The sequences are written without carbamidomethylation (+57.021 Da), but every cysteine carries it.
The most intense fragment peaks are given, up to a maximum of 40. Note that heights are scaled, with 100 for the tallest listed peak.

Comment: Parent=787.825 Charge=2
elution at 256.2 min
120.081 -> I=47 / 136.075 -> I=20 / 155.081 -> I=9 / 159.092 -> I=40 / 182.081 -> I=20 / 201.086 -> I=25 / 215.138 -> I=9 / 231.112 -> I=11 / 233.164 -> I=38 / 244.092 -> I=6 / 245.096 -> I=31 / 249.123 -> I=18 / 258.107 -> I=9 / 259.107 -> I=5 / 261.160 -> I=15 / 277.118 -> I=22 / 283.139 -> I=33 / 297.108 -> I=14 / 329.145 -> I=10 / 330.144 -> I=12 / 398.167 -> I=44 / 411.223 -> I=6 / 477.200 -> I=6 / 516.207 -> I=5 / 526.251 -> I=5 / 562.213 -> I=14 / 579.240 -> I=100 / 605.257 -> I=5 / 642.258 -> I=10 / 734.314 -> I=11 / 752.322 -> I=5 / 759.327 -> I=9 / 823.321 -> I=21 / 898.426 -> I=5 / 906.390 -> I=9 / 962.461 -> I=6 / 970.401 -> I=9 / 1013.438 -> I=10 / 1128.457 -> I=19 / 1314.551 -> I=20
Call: EFAEQFPM(+15.99)PGQDY, 0.99
PTMs: oxidation on M8
Molecular formula: C71H95N15O24S
Matched intensity: 72%
Measured neutral mass: 1573.635 Da
Explained peaks: 120.081 [F immonium], 136.075 [Y immonium], 155.081 [int. PG], 182.081 [y1+], 201.086 [int. AE], 244.092 [int. QD], 245.096 [int. PM(+15.99)], 249.123 [a2+], 258.107 [int. EQ], 259.107 [b2-H2O+], 277.118 [b2+], 283.139 [int. PGQ], 297.108 [y2+], 329.145 [int. AEQ], 330.144 [b3-H2O+], 398.167 [int. PGQD], 477.200 [b4+], 562.213 [y5-NH3+], 579.240 [y5+], 605.257 [b5+], 642.258 [int. PM(+15.99)PGQD], 734.314 [b6-H2O+], 752.322 [b6+], 759.327 [y7-CH4SO+], 823.321 [y7+], 970.401 [y8+]

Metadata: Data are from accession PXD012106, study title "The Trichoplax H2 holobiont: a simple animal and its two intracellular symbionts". The sample analysed here came from Trichoplax sp. H2. Sample details: material: whole animals. Enzyme used for proteolysis: trypsin. Data were collected with HCD fragmentation on Q Exactive.